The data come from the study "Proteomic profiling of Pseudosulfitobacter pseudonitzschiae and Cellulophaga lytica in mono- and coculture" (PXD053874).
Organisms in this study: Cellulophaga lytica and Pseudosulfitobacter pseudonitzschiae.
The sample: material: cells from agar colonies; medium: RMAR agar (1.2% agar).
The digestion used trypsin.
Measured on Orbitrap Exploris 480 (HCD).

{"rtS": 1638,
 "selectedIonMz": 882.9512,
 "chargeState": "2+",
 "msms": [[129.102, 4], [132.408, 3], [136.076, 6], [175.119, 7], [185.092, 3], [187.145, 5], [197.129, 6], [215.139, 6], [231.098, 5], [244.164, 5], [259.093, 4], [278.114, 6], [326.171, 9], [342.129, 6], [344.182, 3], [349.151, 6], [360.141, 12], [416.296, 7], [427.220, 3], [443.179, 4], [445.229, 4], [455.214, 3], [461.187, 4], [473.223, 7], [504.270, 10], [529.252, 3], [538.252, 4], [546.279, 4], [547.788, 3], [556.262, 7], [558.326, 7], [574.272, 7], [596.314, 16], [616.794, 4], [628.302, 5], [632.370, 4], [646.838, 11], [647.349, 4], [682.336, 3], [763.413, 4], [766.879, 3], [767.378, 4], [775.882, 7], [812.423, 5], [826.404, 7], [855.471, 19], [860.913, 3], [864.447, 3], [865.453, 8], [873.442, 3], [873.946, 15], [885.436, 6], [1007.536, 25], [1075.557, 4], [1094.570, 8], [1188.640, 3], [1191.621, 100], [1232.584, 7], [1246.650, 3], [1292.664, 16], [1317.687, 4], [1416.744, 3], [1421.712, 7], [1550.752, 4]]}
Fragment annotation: {"175.119": "y1", "416.296": "y3", "632.370": "y5", "763.413": "y6", "1007.536": "y8", "504.270": "y8²⁺", "1094.570": "y9", "547.788": "y9²⁺", "1191.621": "y10", "596.314": "y10²⁺", "1292.664": "y11", "646.838": "y11²⁺", "1421.712": "y12", "1550.752": "y13", "775.882": "y13²⁺", "826.404": "y14²⁺", "215.139": "b2", "344.182": "b3", "473.223": "b4", "574.272": "b5", "766.879": "y13-H2O²⁺", "197.129": "b2-H2O", "326.171": "b3-H2O", "455.214": "b4-H2O", "556.262": "b5-H2O", "187.145": "a2", "445.229": "a4", "546.279": "a5", "873.946": "p-H2O²⁺", "185.092": "PS internal", "231.098": "TE internal", "259.093": "EE internal", "342.129": "TEE-H2O internal", "360.141": "TEE internal", "461.187": "TEET internal", "767.378": "y13-H2O²⁺ iso1"}
Plausible peptides:
1. LTEETPSPFMTDKLR (near certain, 99%)
Elemental formula: C77H125N19O26S | Calculated monoisotopic mass: 1763.8764 Da | Share of listed intensity explained: 72% | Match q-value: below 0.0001 | Neutral mass: 1763.888 Da | Order not fixed by the main ion series: P8-F9, T11-D12, K13-L14
Likely co-fragmented peptide: EAIAELQEKGYAIPSYPDDPKDAK (3+, m/z 883.45): y5 558.326, y8 885.436, y11 1232.584, b13 1416.744